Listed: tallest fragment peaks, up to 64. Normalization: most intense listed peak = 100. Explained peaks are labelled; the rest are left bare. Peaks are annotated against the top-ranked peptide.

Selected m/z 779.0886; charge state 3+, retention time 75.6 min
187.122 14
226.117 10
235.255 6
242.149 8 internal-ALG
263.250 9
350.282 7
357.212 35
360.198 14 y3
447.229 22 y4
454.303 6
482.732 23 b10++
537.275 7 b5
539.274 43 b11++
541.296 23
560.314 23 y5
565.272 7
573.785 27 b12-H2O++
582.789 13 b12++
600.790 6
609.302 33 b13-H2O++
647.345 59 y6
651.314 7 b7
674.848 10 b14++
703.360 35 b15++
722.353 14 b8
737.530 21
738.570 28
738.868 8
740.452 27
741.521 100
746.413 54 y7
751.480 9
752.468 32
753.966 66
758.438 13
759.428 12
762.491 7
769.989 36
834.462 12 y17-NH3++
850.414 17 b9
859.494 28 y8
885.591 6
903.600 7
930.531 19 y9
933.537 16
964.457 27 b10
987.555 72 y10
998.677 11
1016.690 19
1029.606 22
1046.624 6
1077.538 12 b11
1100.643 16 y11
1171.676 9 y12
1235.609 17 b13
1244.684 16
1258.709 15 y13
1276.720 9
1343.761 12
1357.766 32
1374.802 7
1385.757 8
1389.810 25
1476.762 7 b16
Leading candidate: [+43.0058]-LHGSVGGAQNLSALGALVSLSNAR
Probability correct: 99%
PTMs: carbamylation on the N-terminus
Formula: C98H167N33O33
Calculated monoisotopic mass: 2334.2404 Da
Intensity explained: 49%
Backbone bonds with an ion: 16 of 23
Source protein: Proline-, glutamic acid- and leucine-rich protein 1 (PELP1, Q8IZL8)
Protein positions: 75-98
Order not fixed by the main ion series: L1-V5, N22-R24

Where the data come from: The sample analysed here came from Homo sapiens. Recorded for this sample: strain: BT-474; material: cultured breast cancer cells; extract: full proteome, hydrophilic strong anion exchange fractionation; fraction: 2. Protease: trypsin. Fragmented using HCD.